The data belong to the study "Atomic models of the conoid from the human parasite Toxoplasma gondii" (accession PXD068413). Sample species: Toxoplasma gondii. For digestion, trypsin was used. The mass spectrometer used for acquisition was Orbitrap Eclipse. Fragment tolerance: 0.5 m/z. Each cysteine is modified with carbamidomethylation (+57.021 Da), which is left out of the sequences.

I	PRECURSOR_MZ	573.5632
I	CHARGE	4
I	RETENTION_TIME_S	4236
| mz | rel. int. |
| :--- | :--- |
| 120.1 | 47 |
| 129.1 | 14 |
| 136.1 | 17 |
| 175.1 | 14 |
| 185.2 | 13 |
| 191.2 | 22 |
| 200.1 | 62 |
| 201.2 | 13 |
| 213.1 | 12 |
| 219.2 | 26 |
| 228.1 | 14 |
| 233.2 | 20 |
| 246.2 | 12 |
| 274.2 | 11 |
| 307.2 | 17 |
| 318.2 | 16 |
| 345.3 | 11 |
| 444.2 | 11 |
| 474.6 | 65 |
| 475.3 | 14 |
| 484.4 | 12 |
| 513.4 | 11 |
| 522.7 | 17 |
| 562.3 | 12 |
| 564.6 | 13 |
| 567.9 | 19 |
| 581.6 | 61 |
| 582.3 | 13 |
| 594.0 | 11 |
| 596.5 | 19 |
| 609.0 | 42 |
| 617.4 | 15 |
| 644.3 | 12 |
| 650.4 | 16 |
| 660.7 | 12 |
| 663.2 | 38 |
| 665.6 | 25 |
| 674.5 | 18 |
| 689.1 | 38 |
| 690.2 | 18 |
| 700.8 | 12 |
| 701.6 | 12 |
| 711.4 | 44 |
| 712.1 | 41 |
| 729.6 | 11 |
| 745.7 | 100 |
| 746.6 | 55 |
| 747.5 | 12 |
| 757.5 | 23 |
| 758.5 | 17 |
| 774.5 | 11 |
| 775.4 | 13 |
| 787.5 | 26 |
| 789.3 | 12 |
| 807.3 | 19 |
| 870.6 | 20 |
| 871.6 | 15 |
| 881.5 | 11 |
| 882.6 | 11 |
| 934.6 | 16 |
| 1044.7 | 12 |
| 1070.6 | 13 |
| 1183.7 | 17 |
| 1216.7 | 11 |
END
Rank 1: TGDLKELLPYGFAVHHAGLPR
Est. probability: 0.99
Could also be: none close
Monoisotopic mass: 2290.2222 Da; Precursor mass error: +0.6 ppm; Organism: Toxoplasma gondii; Residues the ladder does not order: T1-D3, L4-E6, G11-V14, A17-P20
Peak annotations:
120.1 imm F
136.1 imm Y
175.1 y1
246.2 a3
274.2 b3
474.6 y13+++
484.4 b9++
513.4 y5
581.6 y11++
644.3 b6
650.4 y6
663.2 y12++
711.4 y13++
757.5 b7
787.5 y7
870.6 b8